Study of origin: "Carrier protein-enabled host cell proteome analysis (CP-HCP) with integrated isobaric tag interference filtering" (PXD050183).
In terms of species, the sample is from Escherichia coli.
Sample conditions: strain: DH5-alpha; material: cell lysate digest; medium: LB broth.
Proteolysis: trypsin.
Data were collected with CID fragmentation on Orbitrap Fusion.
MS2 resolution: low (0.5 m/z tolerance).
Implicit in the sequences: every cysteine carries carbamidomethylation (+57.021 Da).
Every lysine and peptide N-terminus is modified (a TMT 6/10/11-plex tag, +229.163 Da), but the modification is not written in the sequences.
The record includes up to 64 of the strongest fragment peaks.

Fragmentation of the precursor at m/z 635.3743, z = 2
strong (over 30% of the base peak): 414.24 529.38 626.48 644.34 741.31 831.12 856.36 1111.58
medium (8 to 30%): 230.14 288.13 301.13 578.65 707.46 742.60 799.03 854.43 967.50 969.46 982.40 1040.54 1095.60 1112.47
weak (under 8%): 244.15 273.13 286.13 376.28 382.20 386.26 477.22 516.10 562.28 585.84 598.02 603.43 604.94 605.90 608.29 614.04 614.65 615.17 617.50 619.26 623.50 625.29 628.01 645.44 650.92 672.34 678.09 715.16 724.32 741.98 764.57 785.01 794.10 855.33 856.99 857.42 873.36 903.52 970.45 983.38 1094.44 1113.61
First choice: ALPDDLLQR 99%
Formula: C53[13C]4H97N14[15N]O17 | Calculated mass: 1268.7291 Da | Share of listed intensity explained: 61% | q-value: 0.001 | From protein: Glyoxylate/hydroxypyruvate reductase B (tkrA, P58220) | Position in protein: 10-18 | Species: Escherichia coli | Stretches of unproven order: P3-D4
Ion assignments:
a(1)+: 273.13
y(2)-NH3+: 286.13
b(1)+: 301.13
a(2)+: 386.26
b(2)+: 414.24
y(4)+: 529.38
b(4)-H2O+: 608.29
parent-H2O++: 626.48
y(5)+: 644.34
y(5)+ 13C: 645.44
b(5)+: 741.31
b(6)+: 854.43
b(6)+ 13C: 855.33
y(7)+: 856.36
b(7)+: 967.50
y(8)+: 969.46
y(8)+ 13C: 970.45
b(8)+: 1095.60